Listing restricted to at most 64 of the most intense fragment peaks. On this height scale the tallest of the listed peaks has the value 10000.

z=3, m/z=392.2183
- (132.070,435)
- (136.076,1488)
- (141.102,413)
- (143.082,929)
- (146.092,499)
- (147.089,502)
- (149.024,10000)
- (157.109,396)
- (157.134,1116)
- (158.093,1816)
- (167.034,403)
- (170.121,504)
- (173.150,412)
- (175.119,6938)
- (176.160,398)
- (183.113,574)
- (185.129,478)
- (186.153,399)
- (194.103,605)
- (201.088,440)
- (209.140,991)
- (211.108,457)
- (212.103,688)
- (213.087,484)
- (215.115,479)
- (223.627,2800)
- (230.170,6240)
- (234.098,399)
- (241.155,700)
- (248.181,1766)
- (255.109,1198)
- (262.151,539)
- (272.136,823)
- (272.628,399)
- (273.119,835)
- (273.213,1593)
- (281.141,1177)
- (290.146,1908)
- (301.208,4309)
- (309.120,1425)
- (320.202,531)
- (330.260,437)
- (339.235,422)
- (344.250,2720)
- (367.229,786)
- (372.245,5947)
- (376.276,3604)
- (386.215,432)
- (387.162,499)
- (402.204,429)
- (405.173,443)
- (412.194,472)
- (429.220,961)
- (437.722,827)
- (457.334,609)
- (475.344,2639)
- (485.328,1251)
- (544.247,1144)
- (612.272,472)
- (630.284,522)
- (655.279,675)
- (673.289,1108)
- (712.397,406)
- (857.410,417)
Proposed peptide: (tmt)-AALEDRDR
Confidence: 0.99
Alternatives: none found
Mods: a TMT 6/10/11-plex tag on the N-terminus
Calculated mass: 1173.6305 Da
Error: +2.2 ppm
Explained intensity: 56%
Bonds covered: 7 of 7
Residues the ladder does not order: none
Peak assignments:
ion	m/z
y1-H2O	157.109
AL-CO internal	157.134
y1-NH3	158.093
y1	175.119
AL internal	185.129
y3-NH3²⁺	215.115
y3²⁺	223.627
intact tag	230.170
y2-H2O	272.136
y4-NH3²⁺	272.628
y2-NH3	273.119
a1	273.213
y4²⁺	281.141
y2	290.146
b1	301.208
a2	344.250
b2	372.245
precursor-H2O³⁺	386.215
DRD internal	387.162
y6²⁺	402.204
y3-NH3	429.220
y7²⁺	437.722
a3	457.334
b3	485.328
y4-NH3	544.247
y5-NH3	673.289
y7-NH3	857.410

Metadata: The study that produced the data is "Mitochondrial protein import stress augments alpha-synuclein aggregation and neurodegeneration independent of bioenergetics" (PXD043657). Biological source: Mus musculus. Experimental condition: material: spinal cord, Triton X-100 insoluble fraction; extract: 0.5% Triton X-100 insoluble fraction. Digested with trypsin. The experiment used Orbitrap Fusion Lumos as its mass spectrometer.